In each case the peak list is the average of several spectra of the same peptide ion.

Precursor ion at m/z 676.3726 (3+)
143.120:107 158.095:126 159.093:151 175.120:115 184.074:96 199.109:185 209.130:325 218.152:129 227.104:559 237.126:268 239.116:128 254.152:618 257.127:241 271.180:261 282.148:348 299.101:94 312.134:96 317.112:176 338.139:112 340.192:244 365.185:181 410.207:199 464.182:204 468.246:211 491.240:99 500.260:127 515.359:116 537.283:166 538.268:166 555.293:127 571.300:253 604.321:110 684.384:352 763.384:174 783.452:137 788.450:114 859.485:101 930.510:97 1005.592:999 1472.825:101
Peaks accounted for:
158.095: a_1
218.152: y_2
257.127: NAA internal
271.180: a_2
282.148: b_2-17
340.192: PEI internal
410.207: b_3-17
468.246: QPEI internal
491.240: PNAAH internal
515.359: y_5
537.283: b_4-18
538.268: b_4-17
555.293: b_4
604.321: PNAAHL internal
763.384: b_6-18
1005.592: y_10
1472.825: y_14
Putative peptide: [Carbamidomethyl]-QLQQPEIQPNAAHLALAK [weak]

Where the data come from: The sample material stems from Escherichia coli. Spectra were acquired by HCD fragmentation.